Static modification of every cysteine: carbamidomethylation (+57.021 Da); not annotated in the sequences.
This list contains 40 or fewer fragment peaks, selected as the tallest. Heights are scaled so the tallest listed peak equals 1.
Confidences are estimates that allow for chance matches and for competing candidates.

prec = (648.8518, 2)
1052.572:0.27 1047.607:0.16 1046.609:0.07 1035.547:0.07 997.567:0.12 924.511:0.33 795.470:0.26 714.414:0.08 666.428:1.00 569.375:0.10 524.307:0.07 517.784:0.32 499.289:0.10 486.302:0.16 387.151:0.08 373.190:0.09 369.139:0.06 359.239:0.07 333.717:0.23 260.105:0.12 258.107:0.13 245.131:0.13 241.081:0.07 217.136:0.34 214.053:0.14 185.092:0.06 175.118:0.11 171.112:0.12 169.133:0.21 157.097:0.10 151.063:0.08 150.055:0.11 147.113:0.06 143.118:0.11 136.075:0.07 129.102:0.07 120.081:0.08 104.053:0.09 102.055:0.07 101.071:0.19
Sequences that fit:
1. IMQEEPPLALR (prob. 99%)
Chemical formula: C57H97N15O17S
Calculated mass: 1295.6908 Da
Matched intensity: 67%
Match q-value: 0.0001
Precursor neutral mass: 1295.689 Da
Annotated peaks:
immonium Q	101.07
immonium E	102.06
immonium M	104.05
y1	175.12
a2	217.14
b2	245.13
QE internal	258.11
MQ internal	260.11
y6++	333.72
y3	359.24
QEE-H2O internal	369.14
b3	373.19
QEE internal	387.15
y9-H2O++	517.78
y5	569.38
y6	666.43
y7	795.47
y8	924.51
y9-NH3	1035.55
y9	1052.57

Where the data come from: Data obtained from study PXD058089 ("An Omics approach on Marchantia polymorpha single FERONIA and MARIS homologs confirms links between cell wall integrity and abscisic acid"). The sample derives from Marchantia polymorpha. Experimental condition: run type: fraction series; material: thallus with rhizoids; pooled conditions: Tak-1, Tak-2, Mpfer-1, Mpmri-1; extract: strong cation exchange fractionation; fraction: SCX fraction 5. Cleaved with trypsin. For these measurements the instrument was Q Exactive Plus and fragmentation was done by HCD.